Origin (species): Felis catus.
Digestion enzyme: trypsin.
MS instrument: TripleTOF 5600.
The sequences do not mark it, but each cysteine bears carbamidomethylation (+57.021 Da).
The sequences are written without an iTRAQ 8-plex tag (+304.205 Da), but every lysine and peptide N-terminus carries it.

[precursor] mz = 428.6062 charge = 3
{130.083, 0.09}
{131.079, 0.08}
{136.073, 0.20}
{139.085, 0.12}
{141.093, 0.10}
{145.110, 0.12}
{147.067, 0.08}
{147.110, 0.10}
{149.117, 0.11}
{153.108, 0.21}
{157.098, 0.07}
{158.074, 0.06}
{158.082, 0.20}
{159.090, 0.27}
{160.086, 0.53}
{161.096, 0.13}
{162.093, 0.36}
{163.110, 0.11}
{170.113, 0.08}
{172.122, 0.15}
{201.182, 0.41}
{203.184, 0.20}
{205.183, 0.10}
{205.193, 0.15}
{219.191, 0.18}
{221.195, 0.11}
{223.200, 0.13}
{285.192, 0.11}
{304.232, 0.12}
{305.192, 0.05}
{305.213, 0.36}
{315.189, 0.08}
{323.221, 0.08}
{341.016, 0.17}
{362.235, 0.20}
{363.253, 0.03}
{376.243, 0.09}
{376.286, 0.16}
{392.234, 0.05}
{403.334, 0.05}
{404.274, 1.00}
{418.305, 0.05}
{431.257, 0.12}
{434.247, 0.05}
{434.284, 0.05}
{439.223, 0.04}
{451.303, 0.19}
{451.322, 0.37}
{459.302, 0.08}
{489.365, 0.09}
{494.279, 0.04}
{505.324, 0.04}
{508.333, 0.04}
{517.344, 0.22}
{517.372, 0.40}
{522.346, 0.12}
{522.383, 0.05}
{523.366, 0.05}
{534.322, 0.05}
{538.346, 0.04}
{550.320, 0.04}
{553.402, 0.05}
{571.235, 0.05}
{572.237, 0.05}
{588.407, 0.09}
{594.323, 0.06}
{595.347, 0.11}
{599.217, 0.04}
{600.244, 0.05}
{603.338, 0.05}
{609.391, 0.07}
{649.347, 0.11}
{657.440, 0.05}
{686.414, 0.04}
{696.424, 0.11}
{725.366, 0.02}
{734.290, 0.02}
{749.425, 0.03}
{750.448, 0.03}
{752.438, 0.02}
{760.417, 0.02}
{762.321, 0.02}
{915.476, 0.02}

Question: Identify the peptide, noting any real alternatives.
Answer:
1. VLASSAK (98%)

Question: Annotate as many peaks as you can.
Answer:
ion	m/z
y1	451.322
y3	609.391
y4	696.424
b2	517.372
b3	588.407
y2-NH3	505.324
y5-NH3	750.448
b4-H2O	657.440
a1	376.286
a2	489.365
tag ion	305.213